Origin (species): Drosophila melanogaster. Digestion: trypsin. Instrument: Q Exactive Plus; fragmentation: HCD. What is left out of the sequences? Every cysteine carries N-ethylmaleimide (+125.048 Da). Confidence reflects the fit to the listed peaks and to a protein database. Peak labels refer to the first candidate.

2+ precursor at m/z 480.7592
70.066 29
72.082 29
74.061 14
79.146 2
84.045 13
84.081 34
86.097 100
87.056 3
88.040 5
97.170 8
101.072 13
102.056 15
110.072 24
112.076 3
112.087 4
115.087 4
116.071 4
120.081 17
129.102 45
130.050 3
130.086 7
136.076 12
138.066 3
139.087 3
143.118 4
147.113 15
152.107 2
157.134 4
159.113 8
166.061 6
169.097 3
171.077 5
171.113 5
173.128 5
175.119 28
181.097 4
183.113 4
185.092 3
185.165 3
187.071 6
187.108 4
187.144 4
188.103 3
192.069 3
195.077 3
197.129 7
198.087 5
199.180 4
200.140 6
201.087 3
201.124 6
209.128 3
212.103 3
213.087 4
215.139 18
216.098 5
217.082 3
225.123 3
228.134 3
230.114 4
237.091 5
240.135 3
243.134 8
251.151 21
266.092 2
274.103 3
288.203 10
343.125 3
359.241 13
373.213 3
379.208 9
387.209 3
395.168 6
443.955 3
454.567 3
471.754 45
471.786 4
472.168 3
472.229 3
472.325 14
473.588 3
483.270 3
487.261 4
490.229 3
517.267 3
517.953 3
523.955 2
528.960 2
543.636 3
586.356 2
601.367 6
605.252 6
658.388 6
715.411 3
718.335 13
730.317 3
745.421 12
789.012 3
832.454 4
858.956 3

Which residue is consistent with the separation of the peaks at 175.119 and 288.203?
With a residue mass of 113.084, leucine or isoleucine (L/I) matches the gap of 113.084.

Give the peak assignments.
Imm-E-18 (84.045), Imm-L/I (86.097), a1 (101.072), Imm-E (102.056), Imm-R-17 (112.087), y1 (175.119), a2 (188.103), b2-18 (198.087), b2 (216.098), int(SGE) (274.103), y2 (288.203), b4-17 (343.125), y3 (359.241), y7(2+) (373.213), prec-18(2+) (471.754), b5-17 (472.168), y4 (472.325), y5 (601.367), y6 (658.388), y7 (745.421), y8 (832.454)

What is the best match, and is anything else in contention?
{"QSSGELALR": 0.99}